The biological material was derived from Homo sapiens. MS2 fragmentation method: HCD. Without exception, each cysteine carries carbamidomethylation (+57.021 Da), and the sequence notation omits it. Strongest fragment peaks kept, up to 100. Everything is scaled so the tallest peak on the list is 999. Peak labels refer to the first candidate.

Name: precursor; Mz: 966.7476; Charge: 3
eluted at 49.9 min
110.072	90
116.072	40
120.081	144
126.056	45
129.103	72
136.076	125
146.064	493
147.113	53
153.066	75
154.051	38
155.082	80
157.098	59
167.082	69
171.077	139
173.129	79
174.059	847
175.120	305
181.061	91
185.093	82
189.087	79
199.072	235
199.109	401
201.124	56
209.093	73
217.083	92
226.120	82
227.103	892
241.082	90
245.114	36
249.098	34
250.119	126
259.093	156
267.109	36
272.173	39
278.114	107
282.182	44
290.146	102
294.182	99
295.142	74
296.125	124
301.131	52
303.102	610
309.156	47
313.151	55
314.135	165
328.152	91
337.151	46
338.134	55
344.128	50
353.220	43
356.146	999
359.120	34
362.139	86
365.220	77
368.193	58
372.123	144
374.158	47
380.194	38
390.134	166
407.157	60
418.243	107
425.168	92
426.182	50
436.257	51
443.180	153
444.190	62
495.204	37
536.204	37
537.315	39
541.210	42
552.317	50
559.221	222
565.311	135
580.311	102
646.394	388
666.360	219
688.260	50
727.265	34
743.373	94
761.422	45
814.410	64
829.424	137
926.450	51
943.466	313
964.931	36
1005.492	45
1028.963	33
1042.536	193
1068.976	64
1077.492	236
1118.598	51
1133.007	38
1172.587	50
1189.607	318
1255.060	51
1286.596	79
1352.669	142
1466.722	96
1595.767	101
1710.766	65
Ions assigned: 175.120: y(1), 290.146: y(2), 418.243: y(3), 565.311: y(4), 666.360: y(5), 829.424: y(6), 943.466: y(7), 1042.536: y(8), 1189.607: y(9), 1352.669: y(10), 1466.722: y(11), 1595.767: y(12), 964.931: y(15)++, 1028.963: y(17)++, 1077.492: y(18)++, 1255.060: y(21)++, 174.059: b(1), 303.102: b(2), 390.134: b(3), 1172.587: y(9)-NH3, 1068.976: y(18)-NH3++, 1133.007: y(19)-H2O++, 372.123: b(3)-H2O, 727.265: b(6)-H2O, 146.064: a(1), 362.139: a(3), 155.082: int PG, 157.098: int SP-CO, 167.082: int SP-H2O, 185.093: int SP, 189.087: int ES-CO, 199.072: int ES-H2O, 199.109: int PE-CO, 209.093: int PE-H2O, 217.083: int ES, 226.120: int PGA, 227.103: int PE, 241.082: int EE-H2O, 250.119: int NY-CO, 259.093: int EE, 278.114: int NY, 296.125: int ESP-H2O, 313.151: int PGAS, 314.135: int ESP, 338.134: int PEE-H2O, 356.146: int PEE, 359.120: int DEN, 407.157: int ENY, 443.180: int ESPE, 444.190: int PGASM, 559.221: int PGASMD, 120.081: imm F, 136.076: imm Y
Top hit: [+42.0106]-MESPEEPGASMDENYFVNYTFKDR (99%)
Mods: acetylation on the N-terminus; Formula: C126H180N30O45S2; Precursor error: +1.7 ppm; Bonds covered: 18 of 23; Species: Homo sapiens; Neutral mass: 2897.221 Da; Order not fixed by the main ion series: P4-E6, G8-A9, S10-D12